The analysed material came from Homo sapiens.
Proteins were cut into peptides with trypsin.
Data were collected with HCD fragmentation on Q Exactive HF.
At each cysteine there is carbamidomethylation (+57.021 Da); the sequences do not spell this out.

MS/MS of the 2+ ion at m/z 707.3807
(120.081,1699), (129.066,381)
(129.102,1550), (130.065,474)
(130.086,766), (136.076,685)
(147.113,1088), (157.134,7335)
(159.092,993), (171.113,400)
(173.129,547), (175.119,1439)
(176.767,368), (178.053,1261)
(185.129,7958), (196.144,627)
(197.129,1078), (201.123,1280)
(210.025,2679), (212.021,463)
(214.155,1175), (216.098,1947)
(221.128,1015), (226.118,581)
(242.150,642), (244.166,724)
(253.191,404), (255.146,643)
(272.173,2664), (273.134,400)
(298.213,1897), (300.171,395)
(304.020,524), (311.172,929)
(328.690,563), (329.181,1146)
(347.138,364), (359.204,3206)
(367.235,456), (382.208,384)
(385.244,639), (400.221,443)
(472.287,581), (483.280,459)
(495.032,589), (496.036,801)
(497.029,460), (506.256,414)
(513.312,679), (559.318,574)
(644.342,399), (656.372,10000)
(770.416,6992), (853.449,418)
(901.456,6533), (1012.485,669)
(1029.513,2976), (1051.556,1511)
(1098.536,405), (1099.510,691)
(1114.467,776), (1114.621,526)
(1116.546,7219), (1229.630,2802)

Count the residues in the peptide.
The peptide is 13 residues long.

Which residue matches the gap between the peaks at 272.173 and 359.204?
The gap amounts to 87.031; the matching residue is serine (S) at residue mass 87.032.

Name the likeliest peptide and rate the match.
AILSQMNPSLSPR, probability 99%

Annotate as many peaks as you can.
{"175.12": "y1 +R", "272.17": "y2 +P", "359.20": "y3 +S", "472.29": "y4 +L", "559.32": "y5 +S", "656.37": "y6 +P", "328.69": "y6++", "770.42": "y7 +N", "901.46": "y8 +M", "1029.51": "y9 +Q", "1116.55": "y10 +S", "1229.63": "y11 +L", "185.13": "b2 +AI", "298.21": "b3 +L", "385.24": "b4 +S", "644.34": "b6 +QM", "255.15": "y2-NH3", "1012.49": "y9-NH3", "506.26": "y9-H2O++", "1098.54": "y10-H2O", "1099.51": "y10-NH3", "367.24": "b4-H2O", "157.13": "a2", "173.13": "LS-CO internal", "201.12": "LS internal", "216.10": "SQ internal", "311.17": "LSQ-H2O internal", "329.18": "LSQ internal", "347.14": "SQM internal"}